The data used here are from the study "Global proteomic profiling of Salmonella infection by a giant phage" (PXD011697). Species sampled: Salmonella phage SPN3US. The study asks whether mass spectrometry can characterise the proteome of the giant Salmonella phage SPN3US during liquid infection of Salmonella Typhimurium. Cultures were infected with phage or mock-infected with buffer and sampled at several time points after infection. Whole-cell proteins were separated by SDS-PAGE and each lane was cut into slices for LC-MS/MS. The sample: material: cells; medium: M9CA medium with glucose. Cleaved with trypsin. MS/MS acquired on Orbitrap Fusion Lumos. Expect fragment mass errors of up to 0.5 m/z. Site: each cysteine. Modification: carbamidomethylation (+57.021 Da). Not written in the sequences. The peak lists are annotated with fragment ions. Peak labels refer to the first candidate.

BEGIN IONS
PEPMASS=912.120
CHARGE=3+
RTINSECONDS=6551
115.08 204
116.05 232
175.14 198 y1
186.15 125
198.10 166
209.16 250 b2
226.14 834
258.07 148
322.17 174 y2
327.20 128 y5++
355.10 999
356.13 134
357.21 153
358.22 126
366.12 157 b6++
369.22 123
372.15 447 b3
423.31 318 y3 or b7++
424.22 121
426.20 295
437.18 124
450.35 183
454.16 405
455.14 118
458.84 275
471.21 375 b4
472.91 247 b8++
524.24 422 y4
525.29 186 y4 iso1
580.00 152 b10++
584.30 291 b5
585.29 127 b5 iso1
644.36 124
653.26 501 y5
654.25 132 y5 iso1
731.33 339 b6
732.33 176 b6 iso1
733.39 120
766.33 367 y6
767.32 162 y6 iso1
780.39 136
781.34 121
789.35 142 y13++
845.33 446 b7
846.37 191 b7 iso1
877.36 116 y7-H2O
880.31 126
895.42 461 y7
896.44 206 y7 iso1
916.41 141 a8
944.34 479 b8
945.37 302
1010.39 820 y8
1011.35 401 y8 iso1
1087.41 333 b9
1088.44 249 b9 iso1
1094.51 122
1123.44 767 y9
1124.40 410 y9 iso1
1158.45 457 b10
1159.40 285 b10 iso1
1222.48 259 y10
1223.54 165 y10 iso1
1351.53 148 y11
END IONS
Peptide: AHYVLM[Oxidation]NVE[Methyl]APQEVIDELETTFR (90%)
PTMs: oxidation on M6 and methylation on E9 | Theoretical neutral mass: 2733.3320 Da | Intensity explained: 67% | Observed mass: 2733.338 Da